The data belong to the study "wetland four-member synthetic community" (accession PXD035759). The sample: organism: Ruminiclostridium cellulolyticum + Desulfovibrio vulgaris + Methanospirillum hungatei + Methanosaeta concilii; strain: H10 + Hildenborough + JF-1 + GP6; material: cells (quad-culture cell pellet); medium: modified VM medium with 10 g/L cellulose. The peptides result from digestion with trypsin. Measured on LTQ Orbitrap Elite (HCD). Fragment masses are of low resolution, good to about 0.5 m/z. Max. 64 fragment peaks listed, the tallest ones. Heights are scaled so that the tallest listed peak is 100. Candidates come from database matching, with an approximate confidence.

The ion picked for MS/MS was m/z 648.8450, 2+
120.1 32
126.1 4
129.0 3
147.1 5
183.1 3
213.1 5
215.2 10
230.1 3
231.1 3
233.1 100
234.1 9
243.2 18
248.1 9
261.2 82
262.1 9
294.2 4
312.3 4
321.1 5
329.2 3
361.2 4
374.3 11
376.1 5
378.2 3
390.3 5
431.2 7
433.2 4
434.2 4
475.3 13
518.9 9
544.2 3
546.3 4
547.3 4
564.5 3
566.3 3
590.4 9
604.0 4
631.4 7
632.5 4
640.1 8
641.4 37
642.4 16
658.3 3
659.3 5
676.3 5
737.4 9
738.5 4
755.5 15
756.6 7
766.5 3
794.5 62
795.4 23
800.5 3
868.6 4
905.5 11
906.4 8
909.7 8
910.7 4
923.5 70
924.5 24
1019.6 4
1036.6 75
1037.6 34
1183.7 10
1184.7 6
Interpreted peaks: a2+ 233.1, b2+ 261.2, y9+ 1036.6, y8+ 923.5, y7+ 794.5, y9+ 13C 1037.6, immonium F 120.1, y8+ 13C 924.5, y7+ 13C 795.4, b2-H2O+ 243.2, y4+ 475.3, b3+ 374.3, y8-H2O+ 905.5, y10+ 1183.7, y6+ 737.4, y5+ 590.4, y2+ 248.1, y9++ 518.9, prec-H2O++ 640.1, y10+ 13C 1184.7, y1+ 147.1, y9-NH3+ 1019.6, y3+ 361.2, y6+ 13C 738.5, y2-H2O+ 230.1
Match: LFIEGFDNITK (0.99)
Formula: C61H93N13O18; Theoretical neutral mass: 1295.6762 Da; Precursor error: -0.5 ppm; Cleavages seen: 10 of 10; Protein match: Phospholipid/glycerol acyltransferase (Ccel_1316, B8I172); Protein positions: 76-86